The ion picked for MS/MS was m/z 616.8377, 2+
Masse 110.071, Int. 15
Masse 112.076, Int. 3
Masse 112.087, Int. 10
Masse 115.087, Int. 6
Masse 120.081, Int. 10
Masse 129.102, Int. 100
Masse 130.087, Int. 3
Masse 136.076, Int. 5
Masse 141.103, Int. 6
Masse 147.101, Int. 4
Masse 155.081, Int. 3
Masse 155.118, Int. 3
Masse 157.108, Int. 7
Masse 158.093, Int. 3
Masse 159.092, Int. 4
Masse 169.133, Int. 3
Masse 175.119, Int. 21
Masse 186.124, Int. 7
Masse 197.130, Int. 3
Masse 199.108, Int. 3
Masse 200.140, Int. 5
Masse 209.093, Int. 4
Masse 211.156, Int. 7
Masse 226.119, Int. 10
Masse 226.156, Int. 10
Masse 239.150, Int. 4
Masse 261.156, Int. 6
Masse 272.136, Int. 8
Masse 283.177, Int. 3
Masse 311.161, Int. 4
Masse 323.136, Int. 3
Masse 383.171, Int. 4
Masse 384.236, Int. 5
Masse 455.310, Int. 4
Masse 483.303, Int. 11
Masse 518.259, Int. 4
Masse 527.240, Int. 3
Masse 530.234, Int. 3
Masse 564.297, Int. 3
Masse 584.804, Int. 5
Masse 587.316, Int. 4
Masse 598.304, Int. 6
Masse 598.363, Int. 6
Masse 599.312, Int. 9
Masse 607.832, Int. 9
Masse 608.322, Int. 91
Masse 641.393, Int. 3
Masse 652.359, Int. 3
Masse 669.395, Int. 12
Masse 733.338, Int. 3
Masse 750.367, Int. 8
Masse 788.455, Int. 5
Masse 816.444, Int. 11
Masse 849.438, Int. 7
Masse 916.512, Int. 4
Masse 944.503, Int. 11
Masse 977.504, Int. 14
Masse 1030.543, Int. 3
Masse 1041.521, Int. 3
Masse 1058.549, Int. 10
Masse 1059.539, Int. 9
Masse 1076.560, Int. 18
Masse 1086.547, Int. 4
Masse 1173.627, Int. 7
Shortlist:
1. RVQVWFQNR - 99%
Elemental formula: C56H85N19O13 | Monoisotopic mass: 1231.6574 Da | Precursor mass error: +2.8 ppm
Explained peaks:
175.119,y1
564.297,y4
750.367,y5
849.438,y6
977.504,y7
1076.560,y8
384.236,b3
483.303,b4
669.395,b5
816.444,b6
944.503,b7
1058.549,b8
157.108,y1-H2O
158.093,y1-NH3
272.136,y2-NH3
733.338,y5-NH3
1059.539,y8-NH3
239.150,b2-NH3
652.359,b5-NH3
1041.521,b8-NH3
455.310,a4
788.455,a6
916.512,a7
607.832,parent-H2O++
608.322,parent-NH3++
112.087,imm R-NH3
120.081,imm F
159.092,imm W

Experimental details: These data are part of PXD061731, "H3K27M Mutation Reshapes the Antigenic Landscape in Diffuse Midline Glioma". Species: Homo sapiens. The peptides were measured without protease digestion. Spectra from Orbitrap Exploris 480, fragmentation method HCD.